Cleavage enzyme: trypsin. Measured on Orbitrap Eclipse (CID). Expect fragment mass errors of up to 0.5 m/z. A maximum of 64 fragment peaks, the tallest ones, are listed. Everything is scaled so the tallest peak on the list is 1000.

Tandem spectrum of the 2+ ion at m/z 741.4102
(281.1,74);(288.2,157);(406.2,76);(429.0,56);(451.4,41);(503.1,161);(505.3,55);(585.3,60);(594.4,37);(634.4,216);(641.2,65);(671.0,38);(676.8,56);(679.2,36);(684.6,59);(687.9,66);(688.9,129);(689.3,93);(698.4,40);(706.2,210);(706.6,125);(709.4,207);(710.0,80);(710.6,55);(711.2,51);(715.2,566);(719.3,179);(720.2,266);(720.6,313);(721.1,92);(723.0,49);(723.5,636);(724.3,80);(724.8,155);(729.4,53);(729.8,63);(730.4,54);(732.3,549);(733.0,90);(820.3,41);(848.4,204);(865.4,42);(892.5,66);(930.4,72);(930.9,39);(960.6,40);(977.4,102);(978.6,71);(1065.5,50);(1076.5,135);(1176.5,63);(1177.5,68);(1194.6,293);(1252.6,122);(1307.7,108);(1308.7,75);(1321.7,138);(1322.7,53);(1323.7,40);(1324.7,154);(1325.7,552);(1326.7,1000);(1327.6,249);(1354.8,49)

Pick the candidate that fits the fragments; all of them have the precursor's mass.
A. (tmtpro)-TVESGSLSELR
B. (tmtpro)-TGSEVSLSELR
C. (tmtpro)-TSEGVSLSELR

Option A, (tmtpro)-TVESGSLSELR.

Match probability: 0.99
Assignments:
ion	m/z
y2	288.2
b1	406.2
b2	505.3
b3	634.4
p-H2O++	732.3
y8	848.4
b6	865.4
y9	977.4
b8	1065.5
y10	1076.5
b9-H2O	1176.5
b9-NH3	1177.5
b9	1194.6
b10	1307.7
b10 M+1	1308.7